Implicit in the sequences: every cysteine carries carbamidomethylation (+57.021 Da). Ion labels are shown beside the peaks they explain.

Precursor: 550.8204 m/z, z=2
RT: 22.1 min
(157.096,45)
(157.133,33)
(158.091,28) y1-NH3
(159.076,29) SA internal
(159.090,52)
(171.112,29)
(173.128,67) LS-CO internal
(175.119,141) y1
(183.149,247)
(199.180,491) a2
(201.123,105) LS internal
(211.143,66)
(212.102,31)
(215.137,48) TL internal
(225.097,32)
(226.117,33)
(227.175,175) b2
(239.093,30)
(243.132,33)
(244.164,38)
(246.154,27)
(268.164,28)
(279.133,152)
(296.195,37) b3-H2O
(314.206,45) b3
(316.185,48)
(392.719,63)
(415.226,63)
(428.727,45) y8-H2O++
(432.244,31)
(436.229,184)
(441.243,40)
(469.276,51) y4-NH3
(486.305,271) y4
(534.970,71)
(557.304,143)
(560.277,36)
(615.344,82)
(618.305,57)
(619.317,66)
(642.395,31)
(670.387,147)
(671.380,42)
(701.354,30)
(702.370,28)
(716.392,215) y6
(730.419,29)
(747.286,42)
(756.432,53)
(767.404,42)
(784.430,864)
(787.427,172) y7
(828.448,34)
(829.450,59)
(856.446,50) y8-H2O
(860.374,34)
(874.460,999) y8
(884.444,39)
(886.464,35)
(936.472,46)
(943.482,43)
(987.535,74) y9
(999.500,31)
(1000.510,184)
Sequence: LLSATEPTLR, 0.99
Modifications: none
Error: +2.3 ppm
Explained intensity: 46%
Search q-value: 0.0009
Neutral mass: 1099.626 Da

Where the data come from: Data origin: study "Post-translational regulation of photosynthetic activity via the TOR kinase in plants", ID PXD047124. The sample is from Nicotiana benthamiana. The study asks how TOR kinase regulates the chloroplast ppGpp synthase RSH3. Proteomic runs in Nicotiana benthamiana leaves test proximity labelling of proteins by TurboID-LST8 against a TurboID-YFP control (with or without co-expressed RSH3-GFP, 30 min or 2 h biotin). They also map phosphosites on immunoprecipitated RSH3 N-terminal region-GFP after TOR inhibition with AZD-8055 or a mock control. Sample details: material: leaf; treatment: biotin labelling; time: 30 min; extract: streptavidin enrichment of biotinylated proteins. Digestion of the proteins employed trypsin. The fragmentation method was HCD, and the measurements were made on Q Exactive.